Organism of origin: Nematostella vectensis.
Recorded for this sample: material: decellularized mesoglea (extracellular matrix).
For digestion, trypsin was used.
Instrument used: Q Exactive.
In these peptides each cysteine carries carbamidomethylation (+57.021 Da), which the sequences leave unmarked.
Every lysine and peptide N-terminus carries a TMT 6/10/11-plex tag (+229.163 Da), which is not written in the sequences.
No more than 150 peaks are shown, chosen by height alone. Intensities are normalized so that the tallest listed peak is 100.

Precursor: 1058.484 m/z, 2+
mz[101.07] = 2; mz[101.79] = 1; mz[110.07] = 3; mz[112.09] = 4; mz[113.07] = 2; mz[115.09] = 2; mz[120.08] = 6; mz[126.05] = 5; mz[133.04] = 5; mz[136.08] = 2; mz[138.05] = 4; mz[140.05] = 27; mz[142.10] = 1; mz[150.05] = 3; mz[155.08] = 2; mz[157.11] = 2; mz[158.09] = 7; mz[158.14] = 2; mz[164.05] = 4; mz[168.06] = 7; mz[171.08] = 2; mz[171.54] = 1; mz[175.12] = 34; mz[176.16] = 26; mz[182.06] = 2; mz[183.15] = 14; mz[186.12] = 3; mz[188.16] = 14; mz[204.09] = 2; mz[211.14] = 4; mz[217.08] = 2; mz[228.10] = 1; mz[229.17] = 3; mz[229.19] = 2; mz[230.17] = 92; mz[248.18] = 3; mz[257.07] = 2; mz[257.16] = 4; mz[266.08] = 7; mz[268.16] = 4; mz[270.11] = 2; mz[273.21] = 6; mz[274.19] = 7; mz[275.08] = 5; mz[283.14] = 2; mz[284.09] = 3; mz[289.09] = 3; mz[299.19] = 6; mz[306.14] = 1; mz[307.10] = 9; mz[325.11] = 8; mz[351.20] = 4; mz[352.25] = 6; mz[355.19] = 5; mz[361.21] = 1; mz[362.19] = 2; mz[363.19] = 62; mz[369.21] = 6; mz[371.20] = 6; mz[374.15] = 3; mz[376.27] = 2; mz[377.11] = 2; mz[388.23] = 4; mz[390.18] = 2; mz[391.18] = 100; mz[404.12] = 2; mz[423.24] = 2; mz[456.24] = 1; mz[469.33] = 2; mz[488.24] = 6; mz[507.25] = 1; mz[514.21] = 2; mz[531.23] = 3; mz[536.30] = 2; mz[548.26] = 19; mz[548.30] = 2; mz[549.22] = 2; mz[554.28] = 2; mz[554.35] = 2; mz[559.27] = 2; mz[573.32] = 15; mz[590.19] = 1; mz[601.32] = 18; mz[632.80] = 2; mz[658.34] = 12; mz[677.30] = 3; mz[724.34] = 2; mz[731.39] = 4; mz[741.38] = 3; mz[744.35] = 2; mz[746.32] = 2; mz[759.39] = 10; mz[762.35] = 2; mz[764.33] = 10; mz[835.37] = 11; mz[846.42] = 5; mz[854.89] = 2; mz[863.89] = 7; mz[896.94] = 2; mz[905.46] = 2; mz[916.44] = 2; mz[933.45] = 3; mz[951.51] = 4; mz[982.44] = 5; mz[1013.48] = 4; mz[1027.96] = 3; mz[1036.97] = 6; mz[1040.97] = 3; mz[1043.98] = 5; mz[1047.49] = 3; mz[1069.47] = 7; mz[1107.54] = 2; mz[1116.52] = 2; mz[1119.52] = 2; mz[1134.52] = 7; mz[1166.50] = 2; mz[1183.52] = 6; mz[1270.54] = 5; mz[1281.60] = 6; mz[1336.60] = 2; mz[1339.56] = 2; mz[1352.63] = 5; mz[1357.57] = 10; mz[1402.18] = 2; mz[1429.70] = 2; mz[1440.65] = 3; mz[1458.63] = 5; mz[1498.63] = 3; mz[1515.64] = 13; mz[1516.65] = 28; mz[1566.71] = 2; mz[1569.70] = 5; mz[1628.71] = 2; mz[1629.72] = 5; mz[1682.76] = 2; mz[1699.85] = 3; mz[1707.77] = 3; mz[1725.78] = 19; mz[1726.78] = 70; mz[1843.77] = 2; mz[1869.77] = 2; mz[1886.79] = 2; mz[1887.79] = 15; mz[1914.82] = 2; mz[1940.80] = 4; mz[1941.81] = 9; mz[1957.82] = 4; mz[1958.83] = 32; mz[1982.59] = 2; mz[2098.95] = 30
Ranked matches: no peptide assigned
Observed mass: 2114.953 Da